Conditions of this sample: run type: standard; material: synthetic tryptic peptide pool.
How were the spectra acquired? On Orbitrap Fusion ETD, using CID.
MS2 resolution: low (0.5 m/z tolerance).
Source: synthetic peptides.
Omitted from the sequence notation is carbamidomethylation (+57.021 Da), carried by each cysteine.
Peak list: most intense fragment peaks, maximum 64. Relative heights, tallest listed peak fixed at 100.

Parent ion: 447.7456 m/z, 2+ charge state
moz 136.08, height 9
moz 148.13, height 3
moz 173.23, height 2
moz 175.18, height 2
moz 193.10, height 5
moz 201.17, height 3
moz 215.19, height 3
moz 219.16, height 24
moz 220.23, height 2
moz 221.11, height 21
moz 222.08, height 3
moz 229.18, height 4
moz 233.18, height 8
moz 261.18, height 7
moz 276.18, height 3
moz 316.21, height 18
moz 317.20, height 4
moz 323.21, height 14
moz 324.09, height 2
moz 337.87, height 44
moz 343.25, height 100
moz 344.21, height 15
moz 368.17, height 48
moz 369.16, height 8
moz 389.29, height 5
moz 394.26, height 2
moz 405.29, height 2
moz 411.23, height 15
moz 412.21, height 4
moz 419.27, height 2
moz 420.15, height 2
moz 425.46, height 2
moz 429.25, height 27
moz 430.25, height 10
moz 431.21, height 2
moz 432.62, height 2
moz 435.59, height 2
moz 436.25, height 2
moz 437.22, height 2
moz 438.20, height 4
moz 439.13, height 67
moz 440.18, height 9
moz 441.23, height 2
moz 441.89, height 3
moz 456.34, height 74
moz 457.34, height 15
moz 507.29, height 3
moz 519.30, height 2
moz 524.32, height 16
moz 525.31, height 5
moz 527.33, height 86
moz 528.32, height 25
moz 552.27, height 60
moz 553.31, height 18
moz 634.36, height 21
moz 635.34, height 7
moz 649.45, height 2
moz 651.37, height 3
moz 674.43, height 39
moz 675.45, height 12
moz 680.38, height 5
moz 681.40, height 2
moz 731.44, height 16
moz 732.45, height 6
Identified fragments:
mz,ion
343.25,y3+
527.33,y5+
456.34,y4+
552.27,b5+
368.17,b3+
337.87,y6++
674.43,y6+
528.32,y5+ M+1
221.11,b2+
553.31,b5+ M+1
524.32,a5+
731.44,y7+
411.23,a4+
457.34,y4+ M+1
675.45,y6+ M+1
369.16,b3+ M+1
732.45,y7+ M+1
193.10,a2+
649.45,b6+
175.18,y1+
Putative peptide: YGFALPAR
Reliability: 99%
Explained intensity: 65%
Backbone bonds with an ion: 7 of 7
Observed mass: 893.477 Da
Termini: one end was not made by the enzyme